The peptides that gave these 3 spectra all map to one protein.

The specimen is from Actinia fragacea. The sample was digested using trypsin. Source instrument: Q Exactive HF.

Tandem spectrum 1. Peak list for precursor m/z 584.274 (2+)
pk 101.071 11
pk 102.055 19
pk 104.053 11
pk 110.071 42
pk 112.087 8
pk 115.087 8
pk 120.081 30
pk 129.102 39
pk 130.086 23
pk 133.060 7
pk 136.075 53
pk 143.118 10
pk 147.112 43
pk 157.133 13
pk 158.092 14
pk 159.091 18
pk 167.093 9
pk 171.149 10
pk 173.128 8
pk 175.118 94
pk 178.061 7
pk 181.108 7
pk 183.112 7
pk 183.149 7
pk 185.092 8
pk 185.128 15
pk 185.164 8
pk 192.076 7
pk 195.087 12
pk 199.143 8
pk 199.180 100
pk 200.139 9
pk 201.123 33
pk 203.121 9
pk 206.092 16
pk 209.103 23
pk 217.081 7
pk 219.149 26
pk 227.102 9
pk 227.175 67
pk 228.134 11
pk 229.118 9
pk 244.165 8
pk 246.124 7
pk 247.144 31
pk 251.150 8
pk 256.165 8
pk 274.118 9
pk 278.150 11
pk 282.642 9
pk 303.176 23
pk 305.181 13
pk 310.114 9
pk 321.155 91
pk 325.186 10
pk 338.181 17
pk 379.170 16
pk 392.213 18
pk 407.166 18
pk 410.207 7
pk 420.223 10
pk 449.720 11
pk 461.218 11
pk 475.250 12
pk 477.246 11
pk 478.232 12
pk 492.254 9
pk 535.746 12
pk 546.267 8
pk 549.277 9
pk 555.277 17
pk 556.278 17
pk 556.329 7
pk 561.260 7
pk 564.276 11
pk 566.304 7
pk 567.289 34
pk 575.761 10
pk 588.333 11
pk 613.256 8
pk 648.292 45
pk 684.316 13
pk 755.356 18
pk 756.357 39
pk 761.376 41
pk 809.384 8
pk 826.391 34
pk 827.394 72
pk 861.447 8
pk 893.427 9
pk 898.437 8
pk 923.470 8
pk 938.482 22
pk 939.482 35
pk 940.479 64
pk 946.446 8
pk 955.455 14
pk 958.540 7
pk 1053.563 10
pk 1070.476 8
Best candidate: PDGHLSEEQR
How sure: 99%
Other candidates: n/a
Fragment matches: imm. Q (101.071); imm. E (102.055); imm. H (110.071); imm. R-NH3 (112.087); y1-NH3 (158.092); y1 (175.118); a2 (185.092); y2 (303.176); a4 (379.170); b4 (407.166); y7++ (449.720); y8++ (478.232); y9++ (535.746); y4 (561.260); prec-NH3++ (575.761); y5 (648.292); y6 (761.376); y7 (898.437); y8 (955.455); y9 (1070.476)

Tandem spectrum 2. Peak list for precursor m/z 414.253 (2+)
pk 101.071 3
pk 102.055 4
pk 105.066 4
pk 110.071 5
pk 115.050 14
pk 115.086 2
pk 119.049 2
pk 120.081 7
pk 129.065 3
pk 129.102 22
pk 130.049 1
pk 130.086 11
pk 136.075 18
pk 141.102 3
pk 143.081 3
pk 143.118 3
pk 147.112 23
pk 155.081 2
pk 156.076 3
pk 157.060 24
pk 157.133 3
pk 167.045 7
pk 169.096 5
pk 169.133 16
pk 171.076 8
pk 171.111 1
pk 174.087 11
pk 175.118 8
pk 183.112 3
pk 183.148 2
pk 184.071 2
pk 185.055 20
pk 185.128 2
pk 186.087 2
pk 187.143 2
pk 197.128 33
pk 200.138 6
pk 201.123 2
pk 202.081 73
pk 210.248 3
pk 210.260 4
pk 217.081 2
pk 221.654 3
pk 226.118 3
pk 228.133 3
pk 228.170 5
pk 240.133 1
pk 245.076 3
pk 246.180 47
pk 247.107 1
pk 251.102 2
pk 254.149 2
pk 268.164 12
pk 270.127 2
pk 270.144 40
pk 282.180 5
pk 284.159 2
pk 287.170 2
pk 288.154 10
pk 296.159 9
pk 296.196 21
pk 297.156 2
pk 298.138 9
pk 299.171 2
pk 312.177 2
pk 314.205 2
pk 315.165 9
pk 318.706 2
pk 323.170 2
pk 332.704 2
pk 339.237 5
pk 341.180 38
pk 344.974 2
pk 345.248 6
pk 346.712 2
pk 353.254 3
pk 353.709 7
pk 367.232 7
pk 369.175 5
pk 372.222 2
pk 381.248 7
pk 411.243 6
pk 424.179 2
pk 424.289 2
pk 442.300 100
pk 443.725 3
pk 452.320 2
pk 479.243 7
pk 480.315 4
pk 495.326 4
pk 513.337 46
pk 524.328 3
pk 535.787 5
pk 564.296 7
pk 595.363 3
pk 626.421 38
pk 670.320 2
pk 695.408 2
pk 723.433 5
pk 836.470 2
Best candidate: SNLAPVVK
How sure: 99%
Other candidates: n/a
Fragment matches: y1-H2O (129.102); y1-NH3 (130.086); internal-AP-CO (141.102); y1 (147.112); internal-LA-CO (157.133); internal-AP (169.096); internal-PV-CO (169.133); a2 (174.087); b2-H2O (184.071); b2-NH3 (185.055); internal-LA (185.128); internal-PV (197.128); internal-NL-CO (200.138); b2 (202.081); y4++ (221.654); internal-NL (228.133); y2-H2O (228.170); y2 (246.180); internal-APV (268.164); internal-LAP (282.180); a3 (287.170); internal-PVV (296.196); b3-H2O (297.156); b3-NH3 (298.138); internal-NLA (299.171); b3 (315.165); y3 (345.248); internal-APVV (367.232); b4-NH3 (369.175); internal-LAPV (381.248); y4-H2O (424.289); y4 (442.300); y5 (513.337); y6 (626.421); y7-NH3 (723.433)

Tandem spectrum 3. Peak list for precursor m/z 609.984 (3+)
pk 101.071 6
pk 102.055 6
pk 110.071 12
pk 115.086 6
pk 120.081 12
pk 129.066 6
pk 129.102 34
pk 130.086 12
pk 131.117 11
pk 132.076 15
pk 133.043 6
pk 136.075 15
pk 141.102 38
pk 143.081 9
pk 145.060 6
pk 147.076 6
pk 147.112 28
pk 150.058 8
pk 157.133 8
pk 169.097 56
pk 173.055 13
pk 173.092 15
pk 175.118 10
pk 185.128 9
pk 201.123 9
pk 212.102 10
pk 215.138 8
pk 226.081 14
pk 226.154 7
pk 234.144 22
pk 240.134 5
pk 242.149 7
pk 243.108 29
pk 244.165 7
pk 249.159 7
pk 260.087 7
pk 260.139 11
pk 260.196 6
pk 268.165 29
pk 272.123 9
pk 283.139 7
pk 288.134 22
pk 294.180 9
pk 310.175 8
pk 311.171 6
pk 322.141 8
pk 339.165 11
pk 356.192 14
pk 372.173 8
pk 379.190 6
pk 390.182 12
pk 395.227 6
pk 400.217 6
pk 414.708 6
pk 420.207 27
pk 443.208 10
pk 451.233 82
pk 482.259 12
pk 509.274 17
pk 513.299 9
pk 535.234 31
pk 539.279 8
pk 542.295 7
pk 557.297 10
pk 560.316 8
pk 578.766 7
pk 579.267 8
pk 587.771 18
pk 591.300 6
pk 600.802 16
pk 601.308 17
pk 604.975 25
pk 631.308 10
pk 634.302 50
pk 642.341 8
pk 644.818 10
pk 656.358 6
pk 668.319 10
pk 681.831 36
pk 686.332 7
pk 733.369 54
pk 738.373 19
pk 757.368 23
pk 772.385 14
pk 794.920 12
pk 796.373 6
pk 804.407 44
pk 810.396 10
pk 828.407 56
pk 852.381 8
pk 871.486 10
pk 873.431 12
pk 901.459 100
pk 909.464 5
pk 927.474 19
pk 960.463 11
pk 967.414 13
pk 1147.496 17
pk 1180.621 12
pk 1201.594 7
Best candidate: AAEKIEDAVPAVVDGESK
How sure: 99%
Other candidates: n/a
Fragment matches: imm. E (102.055); a2 (115.086); y1-H2O (129.102); y1-NH3 (130.086); internal-PA-CO (141.102); b2 (143.081); internal-DG-CO (145.060); y1 (147.112); internal-PA (169.097); internal-DG (173.055); y3-H2O++ (173.092); y2 (234.144); internal-AVP (268.165); b3 (272.123); b7++ (379.190); b4 (400.217); b8++ (414.708); y4 (420.207); y9++ (451.233); internal-PAVVD (482.259); b5 (513.299); y5 (535.234); b11-H2O++ (539.279); y6 (634.302); b6 (642.341); y7 (733.369); b7 (757.368); y8 (804.407); b8-H2O (810.396); b8 (828.407); y9 (901.459); b9-H2O (909.464); b9 (927.474)

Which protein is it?
Failed axon connections homolog (LOC116292858, A0A6P8HM51, Actinia tenebrosa).

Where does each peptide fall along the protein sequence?
AAEKIEDAVPAVVDGESK (38-55), PDGHLSEEQR (141-150), SNLAPVVK (185-192).

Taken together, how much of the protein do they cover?
36 out of 402 residues (9%).